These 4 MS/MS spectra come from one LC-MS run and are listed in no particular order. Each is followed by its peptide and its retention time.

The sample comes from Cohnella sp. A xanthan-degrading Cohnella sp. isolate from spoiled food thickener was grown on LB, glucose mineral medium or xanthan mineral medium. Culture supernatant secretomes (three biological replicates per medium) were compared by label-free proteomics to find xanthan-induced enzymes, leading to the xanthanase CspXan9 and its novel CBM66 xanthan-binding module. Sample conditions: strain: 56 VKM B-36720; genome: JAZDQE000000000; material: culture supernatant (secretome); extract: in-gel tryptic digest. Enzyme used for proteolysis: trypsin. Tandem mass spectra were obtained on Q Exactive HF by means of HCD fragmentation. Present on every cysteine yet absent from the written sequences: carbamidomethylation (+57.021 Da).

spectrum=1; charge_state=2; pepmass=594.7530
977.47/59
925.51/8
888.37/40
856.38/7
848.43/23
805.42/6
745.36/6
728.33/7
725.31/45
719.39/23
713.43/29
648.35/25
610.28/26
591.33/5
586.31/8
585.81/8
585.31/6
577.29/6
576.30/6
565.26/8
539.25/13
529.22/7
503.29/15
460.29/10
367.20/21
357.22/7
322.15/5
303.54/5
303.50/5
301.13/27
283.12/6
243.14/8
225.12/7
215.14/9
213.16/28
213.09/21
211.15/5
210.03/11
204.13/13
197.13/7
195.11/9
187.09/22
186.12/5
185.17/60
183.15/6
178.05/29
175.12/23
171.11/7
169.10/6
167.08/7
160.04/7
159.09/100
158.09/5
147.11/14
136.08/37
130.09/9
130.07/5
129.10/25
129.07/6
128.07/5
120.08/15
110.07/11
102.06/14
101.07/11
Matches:
1. GGWYDAGDYGK | firm
Identified fragments:
- imm W, 159.09
- y7, 725.31
- y8, 888.37
- imm Y, 136.08
- b3, 301.13
- y6, 610.28
- y1-H2O, 129.10
- y3, 367.20
- y1, 147.11
- y5, 539.25
- y2, 204.13
- y1-NH3, 130.09
- y9-NH3(2+), 529.22
- b3-H2O, 283.12
- y2-H2O, 186.12
Retention time: 41.6 min

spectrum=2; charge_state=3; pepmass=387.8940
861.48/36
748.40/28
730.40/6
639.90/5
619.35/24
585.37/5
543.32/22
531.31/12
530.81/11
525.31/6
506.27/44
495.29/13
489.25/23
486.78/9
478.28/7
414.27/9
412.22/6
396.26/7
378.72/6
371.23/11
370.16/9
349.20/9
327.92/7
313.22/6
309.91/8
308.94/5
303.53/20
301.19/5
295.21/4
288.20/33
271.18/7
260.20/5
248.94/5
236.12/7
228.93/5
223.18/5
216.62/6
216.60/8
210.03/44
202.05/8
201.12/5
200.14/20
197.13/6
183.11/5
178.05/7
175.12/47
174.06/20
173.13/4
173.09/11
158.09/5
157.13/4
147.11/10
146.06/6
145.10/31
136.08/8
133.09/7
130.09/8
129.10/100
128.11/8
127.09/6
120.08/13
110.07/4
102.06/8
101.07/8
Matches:
1. TAKLEIW[+31.9898]LR | good
Identified fragments:
- y1, 175.12
- y3, 506.27
- y6, 861.48
- y2, 288.20
- a2, 145.10
- y5, 748.40
- y4, 619.35
- y3-NH3, 489.25
- b5, 543.32
- internal AK, 200.14
- y7(2+), 495.29
- y8(2+) M+1, 531.31
- internal KLE, 371.23
- b2, 173.09
- y8(2+), 530.81
- y7-NH3(2+), 486.78
- b4, 414.27
- imm E, 102.06
- b4-H2O, 396.26
- y2-NH3, 271.18
- b5-H2O, 525.31
- internal AKL, 313.22
- y5-H2O, 730.40
- b3, 301.19
- y1-NH3, 158.09
Retention time: 47.0 min

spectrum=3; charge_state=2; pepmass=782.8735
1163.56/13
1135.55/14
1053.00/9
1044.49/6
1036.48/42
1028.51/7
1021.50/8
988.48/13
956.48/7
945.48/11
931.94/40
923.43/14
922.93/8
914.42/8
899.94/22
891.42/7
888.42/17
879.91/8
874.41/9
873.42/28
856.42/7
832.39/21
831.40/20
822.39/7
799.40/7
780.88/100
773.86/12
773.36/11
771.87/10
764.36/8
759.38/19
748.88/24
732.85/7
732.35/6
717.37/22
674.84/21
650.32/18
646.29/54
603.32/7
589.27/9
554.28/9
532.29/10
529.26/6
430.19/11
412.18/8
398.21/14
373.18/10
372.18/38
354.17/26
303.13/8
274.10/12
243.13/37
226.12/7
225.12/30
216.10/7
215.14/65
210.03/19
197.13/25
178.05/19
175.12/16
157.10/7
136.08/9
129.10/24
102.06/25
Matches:
1. GVSGEVYNIGGNNER | firm
Identified fragments:
- y6, 646.29
- y9, 1036.48
- y8, 873.42
- imm E, 102.06
- a2, 129.10
- y7, 759.38
- y1, 175.12
- y10, 1135.55
- internal SGE, 274.10
- b5, 430.19
- internal VSGE, 373.18
- imm Y, 136.08
- y5, 589.27
- b5-H2O, 412.18
- b2, 157.10
- b3-H2O, 226.12
- b6, 529.26
Retention time: 38.9 min

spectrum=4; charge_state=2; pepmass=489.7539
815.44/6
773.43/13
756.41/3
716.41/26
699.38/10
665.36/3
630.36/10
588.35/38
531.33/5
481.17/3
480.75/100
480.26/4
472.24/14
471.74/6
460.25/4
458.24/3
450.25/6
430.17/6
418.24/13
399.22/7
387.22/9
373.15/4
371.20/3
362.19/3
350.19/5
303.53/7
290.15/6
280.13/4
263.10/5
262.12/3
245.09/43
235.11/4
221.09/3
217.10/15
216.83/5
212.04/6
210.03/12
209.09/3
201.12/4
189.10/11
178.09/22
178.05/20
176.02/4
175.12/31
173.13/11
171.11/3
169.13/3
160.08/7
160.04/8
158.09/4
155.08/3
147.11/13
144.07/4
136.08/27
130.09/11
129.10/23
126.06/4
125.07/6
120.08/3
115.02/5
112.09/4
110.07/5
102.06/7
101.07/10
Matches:
1. [+42.0106]-YGQGIKDR | good
Identified fragments:
- p-H2O(2+), 480.75
- b2-H2O, 245.09
- y5, 588.35
- y1, 175.12
- imm Y, 136.08
- y6, 716.41
- a1, 178.09
- y7, 773.43
- y3, 418.24
- y6-NH3, 699.38
- imm Q, 101.07
- y7(2+), 387.22
- y2, 290.15
- b4-H2O, 430.17
- y6-NH3(2+), 350.19
- y4, 531.33
- b2, 263.10
- a2, 235.11
- imm R-NH3, 112.09
- b3-H2O, 373.15
- y1-NH3, 158.09
- internal GI, 171.11
Retention time: 28.5 min